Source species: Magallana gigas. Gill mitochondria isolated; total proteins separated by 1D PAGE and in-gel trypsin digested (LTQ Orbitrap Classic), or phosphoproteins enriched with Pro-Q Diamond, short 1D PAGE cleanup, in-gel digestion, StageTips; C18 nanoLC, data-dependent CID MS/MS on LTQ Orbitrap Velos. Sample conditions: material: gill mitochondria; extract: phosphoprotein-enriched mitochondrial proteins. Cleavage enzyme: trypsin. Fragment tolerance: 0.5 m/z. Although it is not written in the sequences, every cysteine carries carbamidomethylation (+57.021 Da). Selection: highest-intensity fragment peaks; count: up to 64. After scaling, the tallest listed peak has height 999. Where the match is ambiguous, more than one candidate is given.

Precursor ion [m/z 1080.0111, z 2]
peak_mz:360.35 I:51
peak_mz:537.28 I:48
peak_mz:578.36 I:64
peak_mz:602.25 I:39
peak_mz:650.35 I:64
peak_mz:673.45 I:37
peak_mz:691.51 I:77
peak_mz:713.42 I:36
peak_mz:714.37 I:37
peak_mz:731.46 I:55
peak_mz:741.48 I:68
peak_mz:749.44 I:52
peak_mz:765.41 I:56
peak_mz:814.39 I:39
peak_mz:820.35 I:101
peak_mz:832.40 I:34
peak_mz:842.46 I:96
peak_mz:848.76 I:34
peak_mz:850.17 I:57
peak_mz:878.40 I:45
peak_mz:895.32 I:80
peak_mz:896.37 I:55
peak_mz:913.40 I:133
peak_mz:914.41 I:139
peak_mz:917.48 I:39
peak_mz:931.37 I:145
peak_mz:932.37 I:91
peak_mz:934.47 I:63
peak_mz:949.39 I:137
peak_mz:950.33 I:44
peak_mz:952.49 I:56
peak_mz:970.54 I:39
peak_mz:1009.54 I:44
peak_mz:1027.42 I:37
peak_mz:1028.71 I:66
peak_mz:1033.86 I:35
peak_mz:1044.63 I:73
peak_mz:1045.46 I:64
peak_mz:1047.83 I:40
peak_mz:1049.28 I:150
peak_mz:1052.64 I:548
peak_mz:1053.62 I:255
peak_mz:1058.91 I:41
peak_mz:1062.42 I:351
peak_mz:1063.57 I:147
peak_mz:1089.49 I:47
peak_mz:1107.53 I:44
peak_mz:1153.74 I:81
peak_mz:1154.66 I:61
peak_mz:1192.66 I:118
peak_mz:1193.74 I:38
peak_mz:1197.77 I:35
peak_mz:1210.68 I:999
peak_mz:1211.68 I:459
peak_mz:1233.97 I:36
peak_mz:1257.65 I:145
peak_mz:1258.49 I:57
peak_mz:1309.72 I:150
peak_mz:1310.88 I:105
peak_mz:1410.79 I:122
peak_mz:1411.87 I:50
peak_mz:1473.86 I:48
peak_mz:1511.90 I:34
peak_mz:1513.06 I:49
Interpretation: SNDDDTTTVGTPLTYGQVFK, 90%
Modifications: none | Molecular formula: C93H143N23O36 | Calculated monoisotopic mass: 2158.0066 Da | Mass error: +0.5 ppm | Bonds covered: 9 of 19 | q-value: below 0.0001 | Neutral mass: 2158.008 Da
Assignments: 1210.68 = y11, 1052.64 = y9, 1211.68 = y11+i, 1053.62 = y9+i, 1309.72 = y12, 931.37 = b9-18, 949.39 = b9, 1410.79 = y13, 1192.66 = y11-18, 1310.88 = y12+i, 842.46 = y7, 1153.74 = y10, 741.48 = y6, 578.36 = y5, 1154.66 = y10+i, 1411.87 = y13+i, 1089.49 = b11-18, 1107.53 = b11, 950.33 = b9+i, 1511.90 = y14, 832.40 = b8-18